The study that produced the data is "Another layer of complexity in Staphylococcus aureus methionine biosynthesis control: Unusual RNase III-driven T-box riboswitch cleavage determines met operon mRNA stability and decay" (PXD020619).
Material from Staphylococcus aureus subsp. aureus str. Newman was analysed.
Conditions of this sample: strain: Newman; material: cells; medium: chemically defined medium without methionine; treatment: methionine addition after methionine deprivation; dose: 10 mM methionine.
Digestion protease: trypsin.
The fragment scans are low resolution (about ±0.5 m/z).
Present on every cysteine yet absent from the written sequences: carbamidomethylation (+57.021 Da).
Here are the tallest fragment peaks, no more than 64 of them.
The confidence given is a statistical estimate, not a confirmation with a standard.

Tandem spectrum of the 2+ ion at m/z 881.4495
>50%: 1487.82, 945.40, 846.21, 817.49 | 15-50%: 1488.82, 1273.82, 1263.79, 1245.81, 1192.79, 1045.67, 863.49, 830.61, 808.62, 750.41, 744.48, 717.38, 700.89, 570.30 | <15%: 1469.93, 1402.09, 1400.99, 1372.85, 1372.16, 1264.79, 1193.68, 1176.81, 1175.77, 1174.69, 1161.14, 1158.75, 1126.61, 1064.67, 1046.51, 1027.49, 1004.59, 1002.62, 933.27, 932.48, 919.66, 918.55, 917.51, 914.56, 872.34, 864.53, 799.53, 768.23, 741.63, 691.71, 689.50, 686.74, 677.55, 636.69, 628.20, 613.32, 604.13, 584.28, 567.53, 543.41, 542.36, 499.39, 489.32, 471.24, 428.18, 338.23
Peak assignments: 489.32 y4, 817.49 y7, 932.48 y8, 1045.67 y9, 1192.79 y10, 1263.79 y11, 700.89 y12++, 750.41 y13++, 499.39 b4, 570.30 b5, 717.38 b6, 830.61 b7, 945.40 b8, 1002.62 b9, 1158.75 b10, 1273.82 b11, 1372.85 b12, 1487.82 b13, 744.48 b13++, 808.62 b14++, 914.56 y8-H2O, 1027.49 y9-H2O, 1174.69 y10-H2O, 1469.93 b13-H2O, 542.36 a5, 689.50 a6, 917.51 a8, 471.24 a4 or y4-H2O, 799.53 y7-H2O or b14-H2O++, 1245.81 a11 or y11-H2O, 872.34 p-H2O++, 1046.51 y9 isotope, 1193.68 y10 isotope, 1264.79 y11 isotope, 1488.82 b13 isotope
Putative peptide: VYVHAFLDGRDVDQK
Reliability: confident, 99%
Close rivals: none
Elemental formula: C79H120N22O24 | Calculated monoisotopic mass: 1760.8846 Da | Share of listed intensity explained: 71% | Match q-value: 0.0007 | Protein: 2,3-bisphosphoglycerate-independent phosphoglycerate mutase (gpmI, P64269) | Protein positions: 144-158 | Precursor neutral mass: 1760.884 Da | Order not fixed by the main ion series: V1-Y2